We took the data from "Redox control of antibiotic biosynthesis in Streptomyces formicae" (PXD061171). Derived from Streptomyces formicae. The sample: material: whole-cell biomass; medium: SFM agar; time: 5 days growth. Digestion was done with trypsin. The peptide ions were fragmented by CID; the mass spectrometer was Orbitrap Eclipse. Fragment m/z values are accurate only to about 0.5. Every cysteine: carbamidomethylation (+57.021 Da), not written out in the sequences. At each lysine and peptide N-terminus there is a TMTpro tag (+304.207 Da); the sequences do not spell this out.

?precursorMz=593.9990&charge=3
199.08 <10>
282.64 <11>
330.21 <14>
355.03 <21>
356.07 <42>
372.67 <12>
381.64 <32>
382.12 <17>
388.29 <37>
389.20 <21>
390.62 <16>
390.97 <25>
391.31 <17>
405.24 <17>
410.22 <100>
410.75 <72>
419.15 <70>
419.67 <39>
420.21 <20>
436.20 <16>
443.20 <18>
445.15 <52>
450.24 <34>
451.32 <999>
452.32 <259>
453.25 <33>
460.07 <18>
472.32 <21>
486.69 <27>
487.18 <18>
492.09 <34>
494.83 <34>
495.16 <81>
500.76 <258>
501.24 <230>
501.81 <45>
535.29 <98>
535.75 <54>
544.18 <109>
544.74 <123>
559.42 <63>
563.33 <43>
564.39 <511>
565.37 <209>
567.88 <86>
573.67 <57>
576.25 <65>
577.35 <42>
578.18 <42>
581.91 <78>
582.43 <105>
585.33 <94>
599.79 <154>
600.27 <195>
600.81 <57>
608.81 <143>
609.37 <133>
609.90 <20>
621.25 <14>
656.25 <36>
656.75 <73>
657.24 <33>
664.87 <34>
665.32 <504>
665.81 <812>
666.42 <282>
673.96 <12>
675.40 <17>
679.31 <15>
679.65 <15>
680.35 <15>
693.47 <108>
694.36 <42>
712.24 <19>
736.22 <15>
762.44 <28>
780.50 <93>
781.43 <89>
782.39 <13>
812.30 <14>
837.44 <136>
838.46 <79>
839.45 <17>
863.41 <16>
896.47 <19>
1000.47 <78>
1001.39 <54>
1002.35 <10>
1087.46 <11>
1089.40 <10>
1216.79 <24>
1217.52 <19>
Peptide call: AMATTGYSELK 0.99
Modified residues: only the fixed ones
Monoisotopic mass: 1778.9734 Da
Explained intensity: 53%
Backbone bonds with an ion: 5 of 10
Precursor neutral mass: 1778.975 Da
Residues the ladder does not order: A1-G6
Assignments:
  451.32 y1+
  564.39 y2+
  693.47 y3+
  780.50 y4+
  472.32 y5++
  837.44 b6+
  419.15 b6++
  544.74 b8++
  608.81 b9++
  665.81 b10++
  410.22 b6-H2O++
  535.29 b8-H2O++
  599.79 b9-H2O++
  500.76 y6++ or b7++
  452.32 y1+ iso1
  565.37 y2+ iso1
  694.36 y3+ iso1
  838.46 b6+ iso1